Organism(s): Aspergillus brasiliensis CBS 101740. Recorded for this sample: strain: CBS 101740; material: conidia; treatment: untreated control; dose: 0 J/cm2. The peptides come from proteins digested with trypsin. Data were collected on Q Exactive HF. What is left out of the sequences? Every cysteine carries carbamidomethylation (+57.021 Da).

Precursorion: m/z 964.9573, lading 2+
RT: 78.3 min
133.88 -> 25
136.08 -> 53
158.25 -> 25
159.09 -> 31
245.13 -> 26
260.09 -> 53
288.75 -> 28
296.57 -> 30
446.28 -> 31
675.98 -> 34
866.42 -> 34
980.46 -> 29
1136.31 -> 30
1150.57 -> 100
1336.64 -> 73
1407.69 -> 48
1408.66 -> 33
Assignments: y4 (446.28), y8 (866.42), y9 (980.46), y11 (1150.57), y12 (1336.64), y13 (1407.69), b3 (260.09), imm Y (136.08), imm W (159.09)
Possible peptides:
1) SGDVYAWGLNSFGETGIR, probable
Modified residues: none | Formula: C86H125N23O28 | Calculated mass: 1927.9064 Da | Mass error: -3.3 ppm | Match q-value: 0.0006 | From protein: RCC1-like domain-containing protein (ASPBRDRAFT_112243, A0A1L9UYM6) | Order not shown by the fragments: S1-D3, V4-Y5, G8-L9, S11-E14, T15-R18